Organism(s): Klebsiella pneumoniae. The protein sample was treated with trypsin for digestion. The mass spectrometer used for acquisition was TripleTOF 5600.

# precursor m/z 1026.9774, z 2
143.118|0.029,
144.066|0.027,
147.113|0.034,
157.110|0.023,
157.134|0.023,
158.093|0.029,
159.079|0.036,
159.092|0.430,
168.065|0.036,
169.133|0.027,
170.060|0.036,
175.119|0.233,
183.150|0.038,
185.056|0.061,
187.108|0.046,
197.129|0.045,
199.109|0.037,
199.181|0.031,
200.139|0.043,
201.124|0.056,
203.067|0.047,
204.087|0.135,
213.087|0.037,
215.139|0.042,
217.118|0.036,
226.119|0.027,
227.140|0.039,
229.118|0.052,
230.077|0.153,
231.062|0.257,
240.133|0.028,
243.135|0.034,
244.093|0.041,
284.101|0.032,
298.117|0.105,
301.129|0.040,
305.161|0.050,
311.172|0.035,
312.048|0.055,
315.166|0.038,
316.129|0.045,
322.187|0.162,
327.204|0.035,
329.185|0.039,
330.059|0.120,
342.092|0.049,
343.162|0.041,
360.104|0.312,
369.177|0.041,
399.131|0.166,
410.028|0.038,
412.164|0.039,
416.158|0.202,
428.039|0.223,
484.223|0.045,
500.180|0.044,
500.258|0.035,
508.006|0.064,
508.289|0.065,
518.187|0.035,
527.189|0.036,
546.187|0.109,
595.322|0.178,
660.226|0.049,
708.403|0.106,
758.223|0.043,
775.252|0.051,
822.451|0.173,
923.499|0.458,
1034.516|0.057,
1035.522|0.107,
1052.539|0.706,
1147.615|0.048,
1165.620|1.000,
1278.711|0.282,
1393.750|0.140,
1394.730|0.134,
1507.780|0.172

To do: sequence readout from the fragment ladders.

For precursor m/z 1026.9774 and charge 2+: neutral mass 2051.940 Da.

y ladder, starting at 19.018 for water plus a proton, read from the C-terminus:
y1 175.119: +156.101 = R
y2 322.187: +147.068 = F
y4 508.289: +186.102 = a mass that would fit S + V
y5 595.322: +87.033 = S
y6 708.403: +113.081 = L/I
y7 822.451: +114.048 = N
y8 923.499: +101.048 = T
y9 1052.539: +129.040 = E
y10 1165.620: +113.081 = L/I
y11 1278.711: +113.091 = L/I
y12 1393.750: +115.039 = D
y13 1507.780: +114.030 = N
Spacing between the final y ion and MH+: 545.17 = a gap (residues unknown)

With a proton (1.007) as the starting point, the b ladder from the N-terminus reads:
b2 231.062: +230.055 = maybe D + D
b3 360.104: +129.042 = E
b4 546.187: +186.083 = W
b5 660.226: +114.039 = N
b6 775.252: +115.026 = D

What the steps support is [230.055 Da]EWNDLLETNLS[186.102 Da]FR; they leave the rest open. Read L as L or I.

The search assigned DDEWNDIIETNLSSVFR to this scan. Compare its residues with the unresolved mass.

DD accounts for the 230.055 gap (calc. 230.054).
SV accounts for the 186.102 gap (calc. 186.100).
The whole peptide comes to 2051.944 Da, against 2051.940 measured.

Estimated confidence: 99%
What each peak is:
175.119 y1
322.187 y2
508.289 y4
595.322 y5
708.403 y6
822.451 y7
923.499 y8
1052.539 y9
1165.620 y10
1278.711 y11
1393.750 y12
1507.780 y13
231.062 b2
360.104 b3
546.187 b4
660.226 b5
775.252 b6
157.110 y1-H2O
158.093 y1-NH3
305.161 y2-NH3
1034.516 y9-H2O
1035.522 y9-NH3
1147.615 y10-H2O
342.092 b3-H2O
758.223 b6-NH3
203.067 a2
518.187 a4
187.108 internal SV
201.124 internal LS
215.139 internal IE-CO
229.118 internal DI
230.077 internal ND
243.135 internal IE
298.117 internal EW-H2O
301.129 internal WN
311.172 internal TNL-H2O
315.166 internal NLS
316.129 internal EW
329.185 internal TNL
343.162 internal NDI
416.158 internal WND
159.092 W immonium